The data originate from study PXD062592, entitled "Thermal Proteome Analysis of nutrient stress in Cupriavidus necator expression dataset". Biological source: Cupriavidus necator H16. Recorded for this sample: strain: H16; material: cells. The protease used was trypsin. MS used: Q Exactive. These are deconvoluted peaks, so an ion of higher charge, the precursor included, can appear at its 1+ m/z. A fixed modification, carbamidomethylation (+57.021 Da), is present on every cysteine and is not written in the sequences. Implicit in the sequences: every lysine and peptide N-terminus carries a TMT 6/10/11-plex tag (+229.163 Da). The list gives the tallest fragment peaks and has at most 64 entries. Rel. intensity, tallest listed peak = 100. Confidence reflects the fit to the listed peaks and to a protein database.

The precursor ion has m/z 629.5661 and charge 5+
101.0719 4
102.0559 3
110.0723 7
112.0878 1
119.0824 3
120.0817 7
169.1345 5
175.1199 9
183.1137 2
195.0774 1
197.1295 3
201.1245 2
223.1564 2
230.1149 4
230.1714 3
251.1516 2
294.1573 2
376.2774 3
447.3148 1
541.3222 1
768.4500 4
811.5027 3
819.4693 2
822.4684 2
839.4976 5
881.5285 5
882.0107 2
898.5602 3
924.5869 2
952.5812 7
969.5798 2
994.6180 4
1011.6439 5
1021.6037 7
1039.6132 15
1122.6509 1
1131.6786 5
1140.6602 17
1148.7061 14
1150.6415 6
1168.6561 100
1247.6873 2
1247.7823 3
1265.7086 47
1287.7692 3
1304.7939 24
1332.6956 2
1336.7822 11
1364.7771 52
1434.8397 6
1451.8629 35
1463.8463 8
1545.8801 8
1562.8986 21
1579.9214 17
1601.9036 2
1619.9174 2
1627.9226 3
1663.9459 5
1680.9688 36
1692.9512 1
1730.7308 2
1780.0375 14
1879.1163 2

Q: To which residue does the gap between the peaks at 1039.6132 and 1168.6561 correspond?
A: That is a gap of 129.0429, so it matches glutamate (E) (residue mass 129.0426).

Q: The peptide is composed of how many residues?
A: It contains 25 residues.

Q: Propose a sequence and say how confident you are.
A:
1) LRPNEISEPVVTQFGVHLIQVLNRR (98%)

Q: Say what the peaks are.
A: imm. Q (101.0719) | imm. E (102.0559) | imm. H (110.0723) | imm. R-NH3 (112.0878) | imm. F (120.0817) | internal PV-CO (169.1345) | y1 (175.1199) | internal IS-H2O (183.1137) | internal PV (197.1295) | internal IS (201.1245) | internal HL-CO (223.1564) | internal TQ (230.1149) | tag ion (230.1714) | internal HL (251.1516) | internal GVH (294.1573) | y4-NH3 (541.3222) | y6-NH3 (768.4500) | a5 (811.5027) | b5-NH3 (822.4684) | b5 (839.4976) | y7-NH3 (881.5285) | y15-NH3²⁺ (882.0107) | y7 (898.5602) | a6 (924.5869) | b6 (952.5812) | y8-NH3 (994.6180) | y8 (1011.6439) | b7-H2O (1021.6037) | b7 (1039.6132) | y9-NH3 (1131.6786) | a8 (1140.6602) | y9 (1148.7061) | b8-H2O (1150.6415) | b8 (1168.6561) | b9-H2O (1247.6873) | y10 (1247.7823) | b9 (1265.7086) | y11-NH3 (1287.7692) | y11 (1304.7939) | a10 (1336.7822) | b10 (1364.7771) | y12-NH3 (1434.8397) | y12 (1451.8629) | b11 (1463.8463) | y13-NH3 (1562.8986) | y13 (1579.9214) | y14-NH3 (1663.9459) | y14 (1680.9688) | b13 (1692.9512) | y15 (1780.0375) | y16 (1879.1163)

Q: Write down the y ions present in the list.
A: y1, y7, y8, y9, y10, y11, y12, y13, y14, y15 and y16.